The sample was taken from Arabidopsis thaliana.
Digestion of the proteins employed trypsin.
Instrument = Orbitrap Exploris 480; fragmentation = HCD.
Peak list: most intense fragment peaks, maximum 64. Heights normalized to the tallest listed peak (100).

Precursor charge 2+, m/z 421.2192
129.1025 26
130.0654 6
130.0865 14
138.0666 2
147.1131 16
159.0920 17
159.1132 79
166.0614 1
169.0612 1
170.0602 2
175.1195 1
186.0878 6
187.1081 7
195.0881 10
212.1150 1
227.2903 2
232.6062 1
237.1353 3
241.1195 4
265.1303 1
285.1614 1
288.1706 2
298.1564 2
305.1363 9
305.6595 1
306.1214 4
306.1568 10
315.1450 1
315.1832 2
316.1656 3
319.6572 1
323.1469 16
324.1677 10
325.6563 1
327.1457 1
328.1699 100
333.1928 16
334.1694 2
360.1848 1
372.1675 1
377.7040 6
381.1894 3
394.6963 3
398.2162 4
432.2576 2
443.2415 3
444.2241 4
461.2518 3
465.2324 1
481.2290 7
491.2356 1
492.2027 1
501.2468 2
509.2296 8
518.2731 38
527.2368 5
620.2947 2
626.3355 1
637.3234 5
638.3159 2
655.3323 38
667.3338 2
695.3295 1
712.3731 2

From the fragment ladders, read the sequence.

From precursor m/z 421.2192 and charge 2+, the neutral mass comes to 840.424 Da.

Series: y; read from: C-terminus; start: water plus a proton (19.018):
y1 147.1131: +128.0953 = K
y2 333.1928: +186.0797 = W
y3 461.2518: +128.0590 = Q
y4 518.2731: +57.0213 = G
y5 655.3323: +137.0592 = H
Delta mass, final y ion to intact peptide (MH+): 186.10 = a gap that fits W, or S + V (order open)

b ladder, starting at 1.007 for a proton, read from the N-terminus:
b2 187.1081: +186.1008 = a gap that fits S + V (order open)
b3 324.1677: +137.0596 = H
b4 381.1894: +57.0217 = G
b6 695.3295: +314.1401 = a gap that fits Q + W (order open)
(MH+ - H2O) less the final b ion: 128.09 = K

Putting the steps together: [186.1008 Da]HGQWK. This is not a full sequence.

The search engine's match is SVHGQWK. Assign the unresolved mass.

186.1008 Da is SV, whose residues add up to 186.100.
Total: 840.424 Da calculated, 840.424 Da from the precursor.

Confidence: almost certain, 99%
Peak assignments:
  147.1131 y1+
  333.1928 y2+
  461.2518 y3+
  518.2731 y4+
  655.3323 y5+
  328.1699 y5++
  377.7040 y6++
  187.1081 b2+
  324.1677 b3+
  381.1894 b4+
  695.3295 b6+
  129.1025 y1-H2O+
  130.0865 y1-NH3+
  315.1832 y2-H2O+
  316.1656 y2-NH3+
  443.2415 y3-H2O+
  444.2241 y3-NH3+
  501.2468 y4-NH3+
  319.6572 y5-NH3++
  306.1568 b3-H2O+
  491.2356 b5-H2O+
  159.1132 a2+
  667.3338 a6+
  186.0878 GQ internal
  195.0881 HG internal
  237.1353 VH internal
  315.1450 QW internal
  323.1469 HGQ internal
  372.1675 GQW internal
  509.2296 HGQW internal
  159.0920 immonium W